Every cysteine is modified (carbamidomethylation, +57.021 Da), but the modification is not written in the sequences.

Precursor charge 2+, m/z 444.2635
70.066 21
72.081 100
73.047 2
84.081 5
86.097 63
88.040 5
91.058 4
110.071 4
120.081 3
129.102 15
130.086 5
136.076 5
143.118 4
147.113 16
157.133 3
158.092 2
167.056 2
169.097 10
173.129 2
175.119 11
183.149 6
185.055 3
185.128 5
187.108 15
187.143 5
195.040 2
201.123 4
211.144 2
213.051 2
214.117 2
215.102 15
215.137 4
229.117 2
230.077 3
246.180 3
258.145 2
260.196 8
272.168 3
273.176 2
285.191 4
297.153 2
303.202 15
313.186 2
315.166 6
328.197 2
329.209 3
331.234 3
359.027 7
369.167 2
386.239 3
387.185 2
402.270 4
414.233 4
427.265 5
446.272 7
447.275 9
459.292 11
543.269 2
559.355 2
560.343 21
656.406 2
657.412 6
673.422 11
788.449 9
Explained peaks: 72.08 [imm V], 84.08 [imm K-NH3], 86.10 [imm L/I], 88.04 [imm D], 129.10 [y_1-H2O], 130.09 [y_1-NH3], 147.11 [y_1], 187.11 [a_2], 187.14 [int(IT-CO)], 201.12 [int(DI-CO)], 214.12 [int(GVG)], 215.10 [b_2], 215.14 [int(IT)], 229.12 [int(DI)], 246.18 [y_2], 258.15 [int(TGV)], 285.19 [y_3-H2O], 303.20 [y_3], 313.19 [int(GVGV)], 315.17 [int(TGVG)], 387.19 [int(DITG)], 402.27 [y_4], 459.29 [y_5], 560.34 [y_6], 673.42 [y_7], 788.45 [y_8]
Candidate sequences: {"VDITGVGVK": 0.99}
Mods: none | Elemental formula: C39H70N10O13 | Monoisotopic mass: 886.5124 Da | Matched intensity: 67% | Measured neutral mass: 886.512 Da | Order taken from the database: none

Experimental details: Proteolysis: trypsin. The spectra come from Q Exactive, and fragmentation was by HCD.